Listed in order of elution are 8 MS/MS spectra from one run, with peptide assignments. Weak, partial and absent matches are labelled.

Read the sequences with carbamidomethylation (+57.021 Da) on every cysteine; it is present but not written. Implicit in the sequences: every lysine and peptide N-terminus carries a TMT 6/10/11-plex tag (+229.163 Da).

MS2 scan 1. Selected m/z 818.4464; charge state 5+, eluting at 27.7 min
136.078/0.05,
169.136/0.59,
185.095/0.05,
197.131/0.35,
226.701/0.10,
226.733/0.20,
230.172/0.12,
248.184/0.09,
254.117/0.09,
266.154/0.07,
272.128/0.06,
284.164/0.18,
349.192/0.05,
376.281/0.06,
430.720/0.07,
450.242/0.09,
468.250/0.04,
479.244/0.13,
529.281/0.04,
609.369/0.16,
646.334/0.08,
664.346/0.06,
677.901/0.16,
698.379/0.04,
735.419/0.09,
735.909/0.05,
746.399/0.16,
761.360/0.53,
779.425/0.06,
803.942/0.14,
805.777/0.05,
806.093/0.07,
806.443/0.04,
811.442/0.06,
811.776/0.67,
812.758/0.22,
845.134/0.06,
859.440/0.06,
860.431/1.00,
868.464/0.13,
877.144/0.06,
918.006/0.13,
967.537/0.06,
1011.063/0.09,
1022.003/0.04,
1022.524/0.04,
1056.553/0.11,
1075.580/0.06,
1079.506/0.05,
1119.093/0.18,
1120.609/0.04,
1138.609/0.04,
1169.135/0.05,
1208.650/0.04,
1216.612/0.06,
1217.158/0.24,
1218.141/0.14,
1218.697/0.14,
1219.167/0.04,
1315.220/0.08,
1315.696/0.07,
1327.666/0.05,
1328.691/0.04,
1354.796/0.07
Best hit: TAEDDVPVSTTIPVPVSESVVEHDHPEEEKK via the M+1 peak (99%)
Explained intensity: 70%
Protein match: Dehydrin COR47 (COR47, P31168)
Position in protein: 154-184
Neutral mass: 4087.196 Da (M+1 peak)
Residues the ladder does not order: T1-D4, P7-V8, S9-I12, P13-V14, P26-K30
Fragment assignments: 169.136 (internal-VP-CO) | 197.131 (internal-VP) | 230.172 (cleaved tag) | 266.154 (internal-PVS-H2O) | 284.164 (internal-PVS) | 376.281 (y1) | 609.369 (y6++) | 646.334 (b4) | 677.901 (y7++) | 735.419 (y8++) | 735.909 (y8++ M+1) | 746.399 (y15+++) | 761.360 (b5) | 779.425 (y16+++) | 803.942 (y9++) | 811.776 (y17+++) | 860.431 (b6) | 868.464 (y10++) | 877.144 (y19+++) | 918.006 (y11++) | 967.537 (y12++) | 1011.063 (y13++) | 1056.553 (b8) | 1075.580 (y14++) | 1119.093 (y15++) | 1208.650 (y17-NH3++) | 1217.158 (y17++) | 1315.220 (y19++) | 1327.666 (b11-H2O) | 1328.691 (b11-H2O M+1) | 1354.796 (y7)

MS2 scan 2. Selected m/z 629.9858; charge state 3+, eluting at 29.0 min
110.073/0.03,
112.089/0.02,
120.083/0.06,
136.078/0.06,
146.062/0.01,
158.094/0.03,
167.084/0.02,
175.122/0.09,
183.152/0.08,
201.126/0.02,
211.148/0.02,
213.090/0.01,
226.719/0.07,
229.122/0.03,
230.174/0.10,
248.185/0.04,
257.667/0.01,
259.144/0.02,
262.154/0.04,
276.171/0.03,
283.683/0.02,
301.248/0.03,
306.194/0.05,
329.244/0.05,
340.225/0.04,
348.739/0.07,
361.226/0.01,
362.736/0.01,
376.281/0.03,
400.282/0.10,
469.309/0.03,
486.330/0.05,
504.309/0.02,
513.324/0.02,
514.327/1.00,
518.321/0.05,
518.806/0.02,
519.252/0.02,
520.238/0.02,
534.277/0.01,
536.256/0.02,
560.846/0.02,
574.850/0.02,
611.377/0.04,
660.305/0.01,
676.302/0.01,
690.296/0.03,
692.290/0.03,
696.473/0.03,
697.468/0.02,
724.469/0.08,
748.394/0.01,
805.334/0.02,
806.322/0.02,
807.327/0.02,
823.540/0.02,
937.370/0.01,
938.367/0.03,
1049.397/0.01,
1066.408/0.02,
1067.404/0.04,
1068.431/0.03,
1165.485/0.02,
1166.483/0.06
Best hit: VANPIVEMDGD[-18.0106]EMTR (45%); alternatively VANPIVE[-18.0106]MDGDEMTR (30%); alternatively VANPIVEMD[-18.0106]GDEMTR (10%); alternatively another sequence or form (15%)
Protein match: Cytosolic isocitrate dehydrogenase [NADP] (CICDH, Q9SRZ6)
Position in protein: 8-22
Neutral mass: 1886.936 Da
Fragment assignments under the best match: 112.089 (immonium R-NH3) | 158.094 (y1-NH3) | 175.122 (y1) | 183.152 (internal-PI-CO) | 201.126 (internal-VE-CO) | 211.148 (internal-PI) | 229.122 (internal-VE) | 230.174 (cleaved tag) | 259.144 (y2-NH3) | 276.171 (y2) | 301.248 (a1) | 329.244 (b1) | 400.282 (b2) | 486.330 (a3) | 514.327 (b3) | 536.256 (y4) | 611.377 (b4) | 690.296 (y6) | 696.473 (a5) | 697.468 (a5 M+1) | 724.469 (b5) | 805.334 (y7) | 823.540 (b6)

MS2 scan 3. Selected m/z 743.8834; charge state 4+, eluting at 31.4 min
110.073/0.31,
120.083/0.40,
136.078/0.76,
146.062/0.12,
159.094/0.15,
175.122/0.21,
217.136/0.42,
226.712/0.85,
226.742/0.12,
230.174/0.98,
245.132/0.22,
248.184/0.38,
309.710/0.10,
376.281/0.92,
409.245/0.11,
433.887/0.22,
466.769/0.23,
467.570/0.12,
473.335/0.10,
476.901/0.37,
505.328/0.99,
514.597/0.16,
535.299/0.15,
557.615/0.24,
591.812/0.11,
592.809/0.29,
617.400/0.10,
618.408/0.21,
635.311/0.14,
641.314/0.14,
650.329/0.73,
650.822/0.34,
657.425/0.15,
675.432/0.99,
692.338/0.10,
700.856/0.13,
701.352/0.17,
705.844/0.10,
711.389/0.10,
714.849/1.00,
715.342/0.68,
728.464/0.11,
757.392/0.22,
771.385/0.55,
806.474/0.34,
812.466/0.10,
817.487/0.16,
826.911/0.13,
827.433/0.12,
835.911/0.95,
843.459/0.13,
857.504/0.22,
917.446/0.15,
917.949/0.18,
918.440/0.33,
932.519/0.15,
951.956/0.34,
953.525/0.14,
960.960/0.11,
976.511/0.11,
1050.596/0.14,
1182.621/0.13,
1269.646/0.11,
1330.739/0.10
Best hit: KDDDHDDELEYSPFMGIEK via the M+2 peak (99%)
Explained intensity: 78%
Protein match: Coatomer subunit gamma (At4g34450, Q0WW26)
Position in protein: 8-26
Neutral mass: 2971.504 Da (M+2 peak)
Residues the ladder does not order: K1-D3
Fragment assignments: 110.073 (immonium H) | 120.083 (immonium F) | 136.078 (immonium Y) | 217.136 (internal-PF-CO) | 230.174 (cleaved tag) | 245.132 (internal-PF) | 309.710 (y3++) | 376.281 (y1) | 409.245 (b3++) | 433.887 (b7+++) | 466.769 (b4++) | 476.901 (b8+++) | 505.328 (y2) | 514.597 (b9+++) | 535.299 (b5++) | 557.615 (b10+++) | 592.809 (b6++) | 618.408 (y3) | 641.314 (b7-H2O++) | 650.329 (b7++) | 650.822 (b7++ M+1) | 657.425 (y4-H2O) | 675.432 (y4) | 705.844 (b8-H2O++) | 714.849 (b8++) | 715.342 (b8++ M+1) | 771.385 (b9++) | 806.474 (y5) | 817.487 (b3) | 826.911 (b10-H2O++) | 827.433 (y12-H2O++) | 835.911 (b10++) | 917.446 (b11++) | 917.949 (b11++ M+1) | 918.440 (b11++ M+2) | 932.519 (b4) | 951.956 (b12-H2O++) | 953.525 (y6) | 960.960 (b12++) | 1050.596 (y7)

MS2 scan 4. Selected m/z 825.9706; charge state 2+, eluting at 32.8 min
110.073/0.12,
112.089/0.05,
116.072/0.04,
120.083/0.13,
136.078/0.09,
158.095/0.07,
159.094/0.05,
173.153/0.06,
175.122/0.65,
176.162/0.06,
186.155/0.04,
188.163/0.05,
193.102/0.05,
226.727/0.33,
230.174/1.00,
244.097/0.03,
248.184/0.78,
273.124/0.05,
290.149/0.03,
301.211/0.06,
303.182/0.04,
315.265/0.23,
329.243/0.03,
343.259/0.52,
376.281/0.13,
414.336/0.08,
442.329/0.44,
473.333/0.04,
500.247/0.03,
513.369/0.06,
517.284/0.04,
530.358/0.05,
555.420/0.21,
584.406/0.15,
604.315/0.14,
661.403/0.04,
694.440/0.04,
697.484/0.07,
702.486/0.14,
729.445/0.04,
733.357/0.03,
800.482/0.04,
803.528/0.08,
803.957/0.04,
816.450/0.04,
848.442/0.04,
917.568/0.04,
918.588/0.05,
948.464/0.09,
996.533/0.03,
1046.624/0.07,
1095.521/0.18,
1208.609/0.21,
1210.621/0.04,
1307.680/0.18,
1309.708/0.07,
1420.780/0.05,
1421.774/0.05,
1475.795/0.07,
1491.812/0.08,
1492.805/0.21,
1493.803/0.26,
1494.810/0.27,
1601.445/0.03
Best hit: LVIFTNESNIDR via the M+1 peak (99%)
Explained intensity: 54%
Neutral mass: 1649.927 Da (M+1 peak)
Residues the ladder does not order: N9-I10
Fragment assignments: 112.089 (immonium R-NH3) | 120.083 (immonium F) | 158.095 (y1-NH3) | 175.122 (y1) | 230.174 (cleaved tag) | 244.097 (internal-NE) | 273.124 (y2-NH3) | 290.149 (y2) | 315.265 (a1) | 343.259 (b1) | 414.336 (a2) | 442.329 (b2) | 500.247 (y4-NH3) | 517.284 (y4) | 555.420 (b3) | 604.315 (y5) | 702.486 (b4) | 733.357 (y6) | 803.528 (b5) | 1046.624 (b7) | 1095.521 (y9) | 1208.609 (y10) | 1307.680 (y11)

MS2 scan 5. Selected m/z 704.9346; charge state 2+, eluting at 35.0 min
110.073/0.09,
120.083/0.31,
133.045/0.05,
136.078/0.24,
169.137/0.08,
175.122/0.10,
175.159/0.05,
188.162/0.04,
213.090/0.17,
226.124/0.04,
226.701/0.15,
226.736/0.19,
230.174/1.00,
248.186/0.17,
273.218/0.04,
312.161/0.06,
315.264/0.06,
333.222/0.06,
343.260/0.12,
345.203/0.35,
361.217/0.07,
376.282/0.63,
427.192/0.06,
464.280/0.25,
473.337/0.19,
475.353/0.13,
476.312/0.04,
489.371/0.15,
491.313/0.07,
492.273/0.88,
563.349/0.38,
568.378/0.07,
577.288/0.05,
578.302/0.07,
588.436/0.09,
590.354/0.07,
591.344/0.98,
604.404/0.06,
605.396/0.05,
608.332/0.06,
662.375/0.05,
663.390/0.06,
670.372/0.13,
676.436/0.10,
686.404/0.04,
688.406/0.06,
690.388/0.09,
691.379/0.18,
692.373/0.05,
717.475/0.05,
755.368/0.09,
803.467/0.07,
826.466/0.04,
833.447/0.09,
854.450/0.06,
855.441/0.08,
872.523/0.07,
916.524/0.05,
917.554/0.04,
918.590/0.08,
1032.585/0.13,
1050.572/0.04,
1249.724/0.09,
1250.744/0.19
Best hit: MESLLLDK via the M+2 peak (90%)
Explained intensity: 26%
Neutral mass: 1407.855 Da (M+2 peak)
Residues the ladder does not order: none
Fragment assignments: 230.174 (cleaved tag) | 333.222 (a1) | 361.217 (b1) | 376.282 (y1) | 491.313 (y2) | 577.288 (b3) | 604.404 (y3) | 690.388 (b4) | 691.379 (b4 M+1) | 692.373 (b4 M+2) | 717.475 (y4) | 803.467 (b5) | 916.524 (b6) | 917.554 (y6)

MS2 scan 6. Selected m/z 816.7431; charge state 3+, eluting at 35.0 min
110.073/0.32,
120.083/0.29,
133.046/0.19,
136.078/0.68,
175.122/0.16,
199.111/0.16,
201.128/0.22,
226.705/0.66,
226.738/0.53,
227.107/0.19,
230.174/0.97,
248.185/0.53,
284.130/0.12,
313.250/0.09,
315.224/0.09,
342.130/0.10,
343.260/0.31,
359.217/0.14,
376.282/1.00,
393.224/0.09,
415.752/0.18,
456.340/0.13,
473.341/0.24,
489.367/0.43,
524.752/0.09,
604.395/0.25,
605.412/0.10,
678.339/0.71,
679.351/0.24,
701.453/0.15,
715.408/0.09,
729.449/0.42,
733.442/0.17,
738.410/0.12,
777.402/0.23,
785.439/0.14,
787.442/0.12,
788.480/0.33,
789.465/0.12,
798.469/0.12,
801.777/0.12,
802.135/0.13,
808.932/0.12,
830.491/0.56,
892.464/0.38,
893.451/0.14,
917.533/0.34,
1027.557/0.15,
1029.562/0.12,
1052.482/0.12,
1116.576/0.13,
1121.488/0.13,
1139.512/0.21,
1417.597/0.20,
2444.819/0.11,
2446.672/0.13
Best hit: EFGDVDCSYDLSPEDLK via the M+1 peak (99%)
Explained intensity: 54%
Protein match: D-3-phosphoglycerate dehydrogenase 2, chloroplastic (PGDH2, O04130)
Position in protein: 101-117
Neutral mass: 2447.207 Da (M+1 peak)
Residues the ladder does not order: F2-D4, D6-C7, Y9-D10
Fragment assignments: 120.083 (immonium F) | 133.046 (immonium C(cam)) | 136.078 (immonium Y) | 199.111 (internal-PE-CO) | 201.128 (internal-LS) | 227.107 (internal-PE) | 230.174 (cleaved tag) | 342.130 (internal-PED) | 359.217 (b1) | 376.282 (y1) | 415.752 (y5++) | 489.367 (y2) | 604.395 (y3) | 678.339 (b4) | 679.351 (b4 M+1) | 733.442 (y4) | 777.402 (b5) | 830.491 (y5) | 917.533 (y6) | 1052.482 (b7) | 1121.488 (b8-H2O) | 1139.512 (b8) | 1417.597 (b10)

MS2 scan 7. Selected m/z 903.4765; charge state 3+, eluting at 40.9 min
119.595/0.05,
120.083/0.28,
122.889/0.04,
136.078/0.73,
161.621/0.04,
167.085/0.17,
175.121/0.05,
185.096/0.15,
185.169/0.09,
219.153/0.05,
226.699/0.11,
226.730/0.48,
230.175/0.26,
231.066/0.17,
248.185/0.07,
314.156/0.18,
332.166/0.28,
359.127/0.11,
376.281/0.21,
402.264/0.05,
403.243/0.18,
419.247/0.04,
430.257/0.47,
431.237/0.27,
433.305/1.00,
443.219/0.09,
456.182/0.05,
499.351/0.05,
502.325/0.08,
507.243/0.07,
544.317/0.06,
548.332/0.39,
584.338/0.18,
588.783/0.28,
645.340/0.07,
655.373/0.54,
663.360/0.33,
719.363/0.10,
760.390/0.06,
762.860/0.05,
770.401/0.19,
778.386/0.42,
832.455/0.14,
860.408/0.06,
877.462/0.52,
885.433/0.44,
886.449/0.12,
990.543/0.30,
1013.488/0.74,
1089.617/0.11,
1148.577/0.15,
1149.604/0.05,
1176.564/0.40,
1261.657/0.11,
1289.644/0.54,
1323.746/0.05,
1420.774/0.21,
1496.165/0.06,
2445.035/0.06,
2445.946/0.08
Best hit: AEPGANDQYLPSFVIVDDN[+0.9840]GK (95%)
Error: +12.2 ppm
Explained intensity: 59%
Protein match: Probable 2,3-bisphosphoglycerate-independent phosphoglycerate mutase 2 (PGM2, Q9M9K1)
Position in protein: 250-270
Neutral mass: 2707.408 Da
Residues the ladder does not order: A1-E2, P3-G4, N6-L10, P11-F13
Fragment assignments: 120.083 (immonium F) | 136.078 (immonium Y) | 167.085 (internal-PS-H2O) | 185.096 (internal-PS) | 230.175 (cleaved tag) | 231.066 (internal-DD) | 314.156 (internal-PSF-H2O) | 332.166 (internal-PSF) | 376.281 (y1) | 402.264 (a2) | 430.257 (b2) | 431.237 (internal-PSFV) | 433.305 (y2) | 443.219 (internal-IVDD) | 544.317 (internal-PSFVI) | 548.332 (y3) | 584.338 (b4) | 655.373 (b5) | 663.360 (y4) | 760.390 (y5-H2O) | 778.386 (y5) | 877.462 (y6) | 990.543 (y7) | 1089.617 (y8) | 1420.774 (y11)

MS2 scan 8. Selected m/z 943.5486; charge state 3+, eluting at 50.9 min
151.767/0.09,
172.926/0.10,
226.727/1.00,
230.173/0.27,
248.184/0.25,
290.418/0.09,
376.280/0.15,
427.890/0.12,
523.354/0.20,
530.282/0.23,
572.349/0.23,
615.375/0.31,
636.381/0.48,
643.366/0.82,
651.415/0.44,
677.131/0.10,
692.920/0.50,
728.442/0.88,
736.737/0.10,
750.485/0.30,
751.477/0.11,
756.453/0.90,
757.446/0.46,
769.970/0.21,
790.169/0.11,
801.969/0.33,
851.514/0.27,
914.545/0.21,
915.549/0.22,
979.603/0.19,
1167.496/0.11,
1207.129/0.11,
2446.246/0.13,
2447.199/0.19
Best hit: VKEEAQQLAM[+15.9949]VFQTVGAFK via the M+1 peak (95%)
Explained intensity: 43%
Neutral mass: 2827.624 Da (M+1 peak)
Residues the ladder does not order: V1-Q6, V11-F12, G16-A17
Fragment assignments: 230.173 (cleaved tag) | 376.280 (y1) | 523.354 (y2) | 572.349 (b6++) | 636.381 (b7++) | 651.415 (y4) | 692.920 (b8++) | 728.442 (b9++) | 750.485 (y5) | 751.477 (y5 M+1) | 801.969 (b10++) | 851.514 (y6) | 979.603 (y7)

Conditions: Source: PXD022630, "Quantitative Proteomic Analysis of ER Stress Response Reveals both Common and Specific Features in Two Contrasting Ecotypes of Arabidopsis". The sample analysed here came from Arabidopsis thaliana. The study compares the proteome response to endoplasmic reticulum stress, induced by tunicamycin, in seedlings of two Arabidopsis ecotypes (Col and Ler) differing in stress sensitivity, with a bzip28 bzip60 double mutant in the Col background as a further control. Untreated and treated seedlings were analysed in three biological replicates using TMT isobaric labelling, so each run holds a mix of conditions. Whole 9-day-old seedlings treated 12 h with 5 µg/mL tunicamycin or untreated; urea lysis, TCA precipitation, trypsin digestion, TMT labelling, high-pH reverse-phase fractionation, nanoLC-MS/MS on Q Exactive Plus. The peptides result from digestion with trypsin. Fragmentation mode: HCD.